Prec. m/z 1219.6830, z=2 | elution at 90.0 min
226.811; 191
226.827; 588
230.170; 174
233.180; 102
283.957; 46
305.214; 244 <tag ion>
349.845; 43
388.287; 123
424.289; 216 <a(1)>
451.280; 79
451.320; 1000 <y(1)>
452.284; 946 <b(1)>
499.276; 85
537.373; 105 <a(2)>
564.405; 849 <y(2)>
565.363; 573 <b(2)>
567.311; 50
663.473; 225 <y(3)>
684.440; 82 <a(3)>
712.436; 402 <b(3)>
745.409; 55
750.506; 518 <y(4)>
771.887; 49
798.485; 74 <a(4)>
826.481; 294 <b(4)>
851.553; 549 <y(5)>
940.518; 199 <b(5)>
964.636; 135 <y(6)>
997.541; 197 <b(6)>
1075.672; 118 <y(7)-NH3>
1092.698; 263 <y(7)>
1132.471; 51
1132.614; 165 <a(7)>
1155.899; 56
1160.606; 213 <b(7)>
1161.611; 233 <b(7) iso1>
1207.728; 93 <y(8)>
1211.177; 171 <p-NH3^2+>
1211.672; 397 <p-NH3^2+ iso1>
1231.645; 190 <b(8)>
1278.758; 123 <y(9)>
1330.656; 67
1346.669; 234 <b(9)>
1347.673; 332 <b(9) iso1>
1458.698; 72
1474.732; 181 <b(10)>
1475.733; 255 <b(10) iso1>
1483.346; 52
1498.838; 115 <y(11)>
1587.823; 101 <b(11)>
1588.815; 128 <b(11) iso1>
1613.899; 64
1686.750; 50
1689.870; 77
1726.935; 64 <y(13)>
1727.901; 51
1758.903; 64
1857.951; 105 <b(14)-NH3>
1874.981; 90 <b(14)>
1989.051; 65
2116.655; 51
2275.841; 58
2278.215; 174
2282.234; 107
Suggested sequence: [TMTpro]-FLFNNGYADQITSVLK[TMTpro] (99%)
Modifications: a TMTpro tag on the N-terminus and a TMTpro tag on K16; Molecular formula: C101[13C]14H178N22[15N]4O31; Error: +0.5 ppm; Matched intensity: 79%; Cleavages seen: 15 of 15; Stretches of unproven order: none

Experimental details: Protease: trypsin. The data come from Orbitrap Fusion Lumos.